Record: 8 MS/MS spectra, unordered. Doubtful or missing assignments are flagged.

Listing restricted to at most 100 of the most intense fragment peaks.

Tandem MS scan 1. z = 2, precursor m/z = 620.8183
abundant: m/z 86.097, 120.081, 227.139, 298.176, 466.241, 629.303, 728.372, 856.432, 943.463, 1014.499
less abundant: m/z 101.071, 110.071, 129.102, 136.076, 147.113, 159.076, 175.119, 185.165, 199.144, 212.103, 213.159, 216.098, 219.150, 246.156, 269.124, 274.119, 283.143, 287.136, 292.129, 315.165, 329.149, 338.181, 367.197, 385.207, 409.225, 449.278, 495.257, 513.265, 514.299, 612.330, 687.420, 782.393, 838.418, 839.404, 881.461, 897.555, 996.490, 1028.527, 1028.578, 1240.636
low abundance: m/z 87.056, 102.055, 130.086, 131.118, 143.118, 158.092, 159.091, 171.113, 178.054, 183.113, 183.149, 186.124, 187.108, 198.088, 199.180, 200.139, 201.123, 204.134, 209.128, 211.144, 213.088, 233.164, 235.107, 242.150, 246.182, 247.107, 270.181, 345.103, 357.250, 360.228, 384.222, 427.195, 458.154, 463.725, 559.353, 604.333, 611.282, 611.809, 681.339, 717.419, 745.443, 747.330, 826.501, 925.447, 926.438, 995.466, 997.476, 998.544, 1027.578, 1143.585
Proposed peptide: [Formyl]-VVASQVYGYAR
P(correct): 0.90
Modifications: formylation on the N-terminus
Mass error: -2.2 ppm
Intensity explained: 65%
Precursor neutral mass: 1239.622 Da
Peaks accounted for: 175.119 (y1), 246.156 (y2), 466.241 (y4), 629.303 (y5), 728.372 (y6), 856.432 (y7), 943.463 (y8), 1014.499 (y9), 227.139 (b2), 298.176 (b3), 385.207 (b4), 513.265 (b5), 612.330 (b6), 158.092 (y1-NH3), 839.404 (y7-NH3), 925.447 (y8-H2O), 926.438 (y8-NH3), 463.725 (y8-NH3²⁺), 996.490 (y9-H2O), 997.476 (y9-NH3), 209.128 (b2-H2O), 367.197 (b4-H2O), 495.257 (b5-H2O), 199.144 (a2), 270.181 (a3), 611.809 (precursor-H2O²⁺), 1240.636 (precursor), 143.118 (internal-VA-CO), 159.076 (internal-AS), 171.113 (internal-VA), 198.088 (internal-SQ-H2O), 216.098 (internal-SQ), 235.107 (internal-YA), 269.124 (internal-ASQ-H2O), 287.136 (internal-ASQ), 292.129 (internal-GYA), 315.165 (internal-SQV), 101.071 (imm Q), 136.076 (imm Y)

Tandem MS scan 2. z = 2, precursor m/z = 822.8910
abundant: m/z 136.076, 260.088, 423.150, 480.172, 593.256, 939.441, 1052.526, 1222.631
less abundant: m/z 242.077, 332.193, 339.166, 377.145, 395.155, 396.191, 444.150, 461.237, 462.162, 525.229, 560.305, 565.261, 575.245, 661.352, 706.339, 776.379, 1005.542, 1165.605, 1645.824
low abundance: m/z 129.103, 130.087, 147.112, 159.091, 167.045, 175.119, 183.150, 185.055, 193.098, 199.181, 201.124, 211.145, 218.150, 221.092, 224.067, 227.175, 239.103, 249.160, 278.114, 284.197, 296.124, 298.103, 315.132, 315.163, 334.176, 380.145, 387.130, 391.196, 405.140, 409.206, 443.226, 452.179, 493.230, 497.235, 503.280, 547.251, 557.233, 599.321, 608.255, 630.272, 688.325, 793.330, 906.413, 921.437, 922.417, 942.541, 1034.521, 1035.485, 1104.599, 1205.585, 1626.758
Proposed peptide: [Formyl]-SSGYGLIYDTVENAK
P(correct): 0.65
Other contenders: S[Formyl]SGYGLIYDTVENAK, 0.10; SS[Formyl]GYGLIYDTVENAK, 0.10
The fragments leave the site open.
Precursor neutral mass: 1643.767 Da
Peaks accounted for (first sequence): 147.112 (y1), 218.150 (y2), 332.193 (y3), 461.237 (y4), 560.305 (y5), 661.352 (y6), 776.379 (y7), 939.441 (y8), 1052.526 (y9), 1165.605 (y10), 1222.631 (y11), 260.088 (b3), 423.150 (b4), 480.172 (b5), 593.256 (b6), 706.339 (b7), 129.103 (y1-H2O), 130.087 (y1-NH3), 201.124 (y2-NH3), 315.163 (y3-NH3), 443.226 (y4-H2O), 921.437 (y8-H2O), 922.417 (y8-NH3), 1034.521 (y9-H2O), 185.055 (b2-H2O), 242.077 (b3-H2O), 405.140 (b4-H2O), 462.162 (b5-H2O), 575.245 (b6-H2O), 688.325 (b7-H2O), 395.155 (a4), 452.179 (a5), 565.261 (a6), 193.098 (internal-GY-CO), 199.181 (internal-LI-CO), 221.092 (internal-GY), 227.175 (internal-LI), 278.114 (internal-GYG), 284.197 (internal-GLI), 315.132 (internal-ENA), 334.176 (internal-YGL), 380.145 (internal-YDT), 391.196 (internal-GYGL), 493.230 (internal-IYDT), 136.076 (imm Y)

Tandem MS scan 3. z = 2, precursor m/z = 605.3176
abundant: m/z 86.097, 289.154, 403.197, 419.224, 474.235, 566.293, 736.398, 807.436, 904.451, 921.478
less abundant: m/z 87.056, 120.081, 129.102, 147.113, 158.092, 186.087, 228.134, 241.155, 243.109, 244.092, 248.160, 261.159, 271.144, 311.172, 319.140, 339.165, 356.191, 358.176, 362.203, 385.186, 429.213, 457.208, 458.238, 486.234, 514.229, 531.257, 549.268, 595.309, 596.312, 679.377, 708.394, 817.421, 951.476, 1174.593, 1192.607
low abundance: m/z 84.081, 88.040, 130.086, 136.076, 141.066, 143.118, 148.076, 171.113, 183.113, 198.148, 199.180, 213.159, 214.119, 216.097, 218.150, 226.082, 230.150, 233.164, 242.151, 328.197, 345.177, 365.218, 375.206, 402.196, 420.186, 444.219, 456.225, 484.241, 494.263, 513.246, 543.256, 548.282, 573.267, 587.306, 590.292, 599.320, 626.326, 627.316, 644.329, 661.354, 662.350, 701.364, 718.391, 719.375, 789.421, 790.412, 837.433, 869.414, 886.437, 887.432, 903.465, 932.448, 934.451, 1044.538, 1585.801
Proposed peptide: [Formyl]-FLNAGIFGNTK
P(correct): 0.35
Precursor neutral mass: 1208.621 Da
Peaks accounted for: 147.113 (y1), 248.160 (y2), 362.203 (y3), 419.224 (y4), 566.293 (y5), 679.377 (y6), 736.398 (y7), 807.436 (y8), 921.478 (y9), 289.154 (b2), 403.197 (b3), 474.235 (b4), 531.257 (b5), 129.102 (y1-H2O), 130.086 (y1-NH3), 230.150 (y2-H2O), 345.177 (y3-NH3), 402.196 (y4-NH3), 548.282 (y5-H2O), 549.268 (y5-NH3), 662.350 (y6-NH3), 718.391 (y7-H2O), 719.375 (y7-NH3), 789.421 (y8-H2O), 790.412 (y8-NH3), 903.465 (y9-H2O), 904.451 (y9-NH3), 271.144 (b2-H2O), 385.186 (b3-H2O), 456.225 (b4-H2O), 457.208 (b4-NH3), 513.246 (b5-H2O), 514.229 (b5-NH3), 626.326 (b6-H2O), 627.316 (b6-NH3), 148.076 (a1), 261.159 (a2), 375.206 (a3), 596.312 (precursor-H2O²⁺), 143.118 (internal-GI-CO), 158.092 (internal-NA-CO), 171.113 (internal-GI), 186.087 (internal-NA), 216.097 (internal-NT), 228.134 (internal-LN), 242.151 (internal-AGI), 243.109 (internal-NAG), 319.140 (internal-FGN), 356.191 (internal-LNAG), 420.186 (internal-FGNT), 84.081 (imm K-NH3), 86.097 (imm L/I), 87.056 (imm N), 120.081 (imm F)

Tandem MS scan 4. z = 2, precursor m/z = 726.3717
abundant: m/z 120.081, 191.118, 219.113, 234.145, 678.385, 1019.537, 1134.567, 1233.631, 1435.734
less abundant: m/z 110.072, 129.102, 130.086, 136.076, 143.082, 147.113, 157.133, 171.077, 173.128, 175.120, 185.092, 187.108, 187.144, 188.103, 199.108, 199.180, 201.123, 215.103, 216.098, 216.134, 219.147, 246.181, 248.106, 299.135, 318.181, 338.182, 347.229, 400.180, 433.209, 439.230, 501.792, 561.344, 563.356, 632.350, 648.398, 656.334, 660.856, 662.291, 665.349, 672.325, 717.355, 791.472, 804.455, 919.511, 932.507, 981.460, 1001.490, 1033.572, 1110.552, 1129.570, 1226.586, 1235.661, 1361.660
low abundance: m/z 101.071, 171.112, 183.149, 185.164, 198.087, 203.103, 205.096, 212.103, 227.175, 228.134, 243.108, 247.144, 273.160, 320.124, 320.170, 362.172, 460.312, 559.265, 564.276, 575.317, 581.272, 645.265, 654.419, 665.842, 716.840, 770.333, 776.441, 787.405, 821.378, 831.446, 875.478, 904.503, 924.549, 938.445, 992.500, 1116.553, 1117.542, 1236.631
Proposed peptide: no confident match
Precursor neutral mass: 1450.729 Da

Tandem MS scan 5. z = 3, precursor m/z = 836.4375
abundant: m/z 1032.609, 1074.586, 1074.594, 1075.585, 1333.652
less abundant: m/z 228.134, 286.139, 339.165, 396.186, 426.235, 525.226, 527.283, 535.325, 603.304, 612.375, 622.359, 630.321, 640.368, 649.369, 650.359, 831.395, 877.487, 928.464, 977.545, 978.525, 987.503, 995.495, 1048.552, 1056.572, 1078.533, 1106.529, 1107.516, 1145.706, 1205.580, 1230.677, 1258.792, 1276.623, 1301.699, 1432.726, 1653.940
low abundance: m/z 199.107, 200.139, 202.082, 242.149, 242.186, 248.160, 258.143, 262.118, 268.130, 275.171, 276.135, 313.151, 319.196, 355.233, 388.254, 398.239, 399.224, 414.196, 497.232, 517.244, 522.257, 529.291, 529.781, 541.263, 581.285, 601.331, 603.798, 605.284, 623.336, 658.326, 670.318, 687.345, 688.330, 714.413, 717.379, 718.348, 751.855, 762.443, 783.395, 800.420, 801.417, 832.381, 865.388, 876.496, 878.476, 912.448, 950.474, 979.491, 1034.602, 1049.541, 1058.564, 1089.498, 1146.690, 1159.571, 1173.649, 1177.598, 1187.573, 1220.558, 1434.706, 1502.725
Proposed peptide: LKDC[Carbamidomethyl]LSNFQVAGVPTNINFLQK with an M+1 precursor
P(correct): 0.90
Modifications: carbamidomethylation on C4
Intensity explained: 36%
Precursor neutral mass: 2506.291 Da (M+1 peak)
Peaks accounted for: 275.171 (y2), 388.254 (y3), 535.325 (y4), 649.369 (y5), 762.443 (y6), 876.496 (y7), 977.545 (y8), 1074.594 (y9), 1173.649 (y10), 1230.677 (y11), 1301.699 (y12), 242.186 (b2), 517.244 (b4), 630.321 (b5), 831.395 (b7), 1106.529 (b9), 1205.580 (b10), 603.304 (b10²⁺), 1276.623 (b11), 1333.652 (b12), 1432.726 (b13), 258.143 (y2-NH3), 1056.572 (y9-H2O), 529.291 (y9-NH3²⁺), 1089.498 (b9-NH3), 1187.573 (b10-H2O), 658.326 (b12-H2O²⁺), 1078.533 (a9), 1177.598 (a10), 228.134 (internal-VAG), 313.151 (internal-PTN), 426.235 (internal-PTNI), 687.345 (internal-PTNINF)

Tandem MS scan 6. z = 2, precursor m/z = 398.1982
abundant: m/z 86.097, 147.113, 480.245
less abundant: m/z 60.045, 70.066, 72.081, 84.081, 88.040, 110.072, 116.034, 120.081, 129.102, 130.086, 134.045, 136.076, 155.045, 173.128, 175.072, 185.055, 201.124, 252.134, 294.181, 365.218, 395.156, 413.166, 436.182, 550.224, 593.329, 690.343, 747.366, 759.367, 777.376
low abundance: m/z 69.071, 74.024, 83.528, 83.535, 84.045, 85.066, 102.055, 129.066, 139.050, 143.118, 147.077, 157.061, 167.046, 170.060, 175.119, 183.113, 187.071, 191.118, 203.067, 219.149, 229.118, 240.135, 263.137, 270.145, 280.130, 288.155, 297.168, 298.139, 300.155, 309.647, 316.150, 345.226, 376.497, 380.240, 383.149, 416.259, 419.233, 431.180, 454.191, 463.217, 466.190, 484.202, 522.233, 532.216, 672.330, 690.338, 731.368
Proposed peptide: SS[Formyl]LDAFK
P(correct): 0.45
Other contenders: [Formyl]-SSLDAFK, 0.25; S[Formyl]SLDAFK, 0.20
The fragments leave the site open.
Precursor neutral mass: 794.382 Da
Peaks accounted for (first sequence): 147.113 (y1), 294.181 (y2), 365.218 (y3), 480.245 (y4), 593.329 (y5), 297.168 (y5²⁺), 203.067 (b2), 316.150 (b3), 431.180 (b4), 129.102 (y1-H2O), 130.086 (y1-NH3), 463.217 (y4-NH3), 690.343 (y6-H2O), 185.055 (b2-H2O), 298.139 (b3-H2O), 413.166 (b4-H2O), 484.202 (b5-H2O), 60.045 (a1), 175.072 (a2), 288.155 (a3), 187.071 (internal-DA), 201.124 (internal-S[Formyl]L-CO), 229.118 (internal-S[Formyl]L), 300.155 (internal-LDA), 84.081 (imm K-NH3), 86.097 (imm L/I), 88.040 (imm D), 120.081 (imm F)

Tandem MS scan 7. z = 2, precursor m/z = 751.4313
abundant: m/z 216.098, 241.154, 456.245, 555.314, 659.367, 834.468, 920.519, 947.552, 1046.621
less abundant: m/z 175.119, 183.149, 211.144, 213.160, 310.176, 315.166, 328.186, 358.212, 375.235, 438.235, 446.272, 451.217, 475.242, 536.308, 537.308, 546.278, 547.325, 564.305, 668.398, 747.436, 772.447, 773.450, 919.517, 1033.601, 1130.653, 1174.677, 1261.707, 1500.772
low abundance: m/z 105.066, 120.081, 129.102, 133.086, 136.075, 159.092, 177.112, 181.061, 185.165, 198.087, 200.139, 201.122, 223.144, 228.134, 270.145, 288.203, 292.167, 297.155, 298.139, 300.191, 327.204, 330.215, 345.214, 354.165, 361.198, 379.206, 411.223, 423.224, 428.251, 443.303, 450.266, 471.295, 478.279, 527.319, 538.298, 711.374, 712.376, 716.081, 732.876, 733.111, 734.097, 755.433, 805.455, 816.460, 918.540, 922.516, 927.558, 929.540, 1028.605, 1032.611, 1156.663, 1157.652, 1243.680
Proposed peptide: [Formyl]-LVSQVISSLTASLR
P(correct): 0.85
Modifications: formylation on the N-terminus
Mass error: -2.1 ppm
Intensity explained: 65%
Precursor neutral mass: 1500.848 Da
Peaks accounted for: 175.119 (y1), 288.203 (y2), 375.235 (y3), 446.272 (y4), 547.325 (y5), 747.436 (y7), 834.468 (y8), 947.552 (y9), 1046.621 (y10), 1174.677 (y11), 1261.707 (y12), 241.154 (b2), 328.186 (b3), 456.245 (b4), 555.314 (b5), 668.398 (b6), 755.433 (b7), 358.212 (y3-NH3), 816.460 (y8-H2O), 929.540 (y9-H2O), 1028.605 (y10-H2O), 1156.663 (y11-H2O), 1157.652 (y11-NH3), 223.144 (b2-H2O), 310.176 (b3-H2O), 438.235 (b4-H2O), 537.308 (b5-H2O), 213.160 (a2), 300.191 (a3), 428.251 (a4), 527.319 (a5), 198.087 (internal-SQ-H2O), 200.139 (internal-QV-CO), 201.122 (internal-IS), 216.098 (internal-SQ), 228.134 (internal-QV), 297.155 (internal-VSQ-H2O), 315.166 (internal-VSQ)

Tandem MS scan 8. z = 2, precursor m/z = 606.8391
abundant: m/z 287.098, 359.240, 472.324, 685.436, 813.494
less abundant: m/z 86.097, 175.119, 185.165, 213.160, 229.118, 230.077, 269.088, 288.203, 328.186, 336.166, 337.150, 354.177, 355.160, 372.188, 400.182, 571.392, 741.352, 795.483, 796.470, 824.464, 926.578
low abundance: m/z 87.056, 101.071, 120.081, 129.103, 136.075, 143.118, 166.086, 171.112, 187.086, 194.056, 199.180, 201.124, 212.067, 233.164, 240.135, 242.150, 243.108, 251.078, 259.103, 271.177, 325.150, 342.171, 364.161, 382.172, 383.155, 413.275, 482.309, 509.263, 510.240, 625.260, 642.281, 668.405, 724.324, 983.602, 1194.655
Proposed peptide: [Formyl]-SNGIQNVLALR
P(correct): 0.65
Other contenders: S[Formyl]NGIQNVLALR, 0.25
The fragments leave the site open.
Precursor neutral mass: 1211.664 Da
Peaks accounted for (first sequence): 175.119 (y1), 288.203 (y2), 359.240 (y3), 472.324 (y4), 571.392 (y5), 685.436 (y6), 813.494 (y7), 926.578 (y8), 983.602 (y9), 230.077 (b2), 287.098 (b3), 400.182 (b4), 642.281 (b6), 741.352 (b7), 271.177 (y2-NH3), 668.405 (y6-NH3), 796.470 (y7-NH3), 212.067 (b2-H2O), 269.088 (b3-H2O), 382.172 (b4-H2O), 383.155 (b4-NH3), 625.260 (b6-NH3), 724.324 (b7-NH3), 259.103 (a3), 372.188 (a4), 143.118 (internal-GI-CO), 171.112 (internal-GI), 185.165 (internal-VL-CO), 213.160 (internal-VL), 242.150 (internal-IQ), 243.108 (internal-QN), 86.097 (imm L/I), 87.056 (imm N), 101.071 (imm Q)

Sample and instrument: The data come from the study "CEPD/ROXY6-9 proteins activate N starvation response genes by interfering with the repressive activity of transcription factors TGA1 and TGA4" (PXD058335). Sample: Arabidopsis thaliana. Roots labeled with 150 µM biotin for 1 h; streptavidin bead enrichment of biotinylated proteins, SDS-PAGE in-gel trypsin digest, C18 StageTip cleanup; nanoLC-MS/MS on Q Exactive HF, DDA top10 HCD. Protein cleavage by trypsin. MS instrument: Q Exactive HF. Multiply charged fragments may be listed at their singly charged m/z, since the data were charge-deconvoluted.